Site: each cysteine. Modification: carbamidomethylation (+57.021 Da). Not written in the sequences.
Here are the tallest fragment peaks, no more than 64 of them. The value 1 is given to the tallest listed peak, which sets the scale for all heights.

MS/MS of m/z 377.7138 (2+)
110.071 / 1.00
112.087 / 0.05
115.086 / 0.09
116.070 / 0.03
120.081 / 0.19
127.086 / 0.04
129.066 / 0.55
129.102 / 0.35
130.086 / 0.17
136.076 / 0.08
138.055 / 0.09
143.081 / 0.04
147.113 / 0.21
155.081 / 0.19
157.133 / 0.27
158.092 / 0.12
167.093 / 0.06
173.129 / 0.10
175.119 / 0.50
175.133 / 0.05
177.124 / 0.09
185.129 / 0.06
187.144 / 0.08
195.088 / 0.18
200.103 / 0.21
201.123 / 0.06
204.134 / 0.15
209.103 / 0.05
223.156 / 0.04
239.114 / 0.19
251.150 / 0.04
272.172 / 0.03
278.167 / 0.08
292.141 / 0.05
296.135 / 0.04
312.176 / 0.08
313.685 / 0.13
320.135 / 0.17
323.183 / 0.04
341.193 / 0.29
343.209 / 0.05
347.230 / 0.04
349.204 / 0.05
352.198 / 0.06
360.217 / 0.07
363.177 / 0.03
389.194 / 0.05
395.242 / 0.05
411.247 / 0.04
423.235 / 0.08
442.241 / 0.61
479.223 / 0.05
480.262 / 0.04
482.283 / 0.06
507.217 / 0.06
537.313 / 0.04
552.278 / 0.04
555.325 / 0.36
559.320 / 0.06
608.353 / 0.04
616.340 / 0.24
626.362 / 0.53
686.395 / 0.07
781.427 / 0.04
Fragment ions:
- 147.113: y1 +K
- 204.134: y2 +G
- 341.193: y3 +H
- 442.241: y4 +T
- 555.325: y5 +I
- 278.167: y5++
- 626.362: y6 +A
- 313.685: y6++
- 349.204: y7++ +A
- 129.066: b2 +GA
- 200.103: b3 +A
- 129.102: y1-H2O
- 130.086: y1-NH3
- 323.183: y3-H2O
- 537.313: y5-H2O
- 608.353: y6-H2O
- 115.086: internal-AA-CO
- 143.081: internal-AA
- 157.133: internal-AI-CO
- 167.093: internal-HG-CO
- 185.129: internal-AI
- 195.088: internal-HG
- 239.114: internal-TH
- 296.135: internal-THG
- 352.198: internal-ITH
- 423.235: internal-AITH
- 110.071: immonium H
Candidate sequences:
* GAAITHGK, probability 50%
* GAALTHGK, probability 50%
These differ only by I and L, which have the same mass.

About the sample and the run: The specimen is from Dehalobacter restrictus. Enzymatic digestion was performed using trypsin. Peptides were fragmented with HCD and the spectra were recorded on Orbitrap Exploris 480.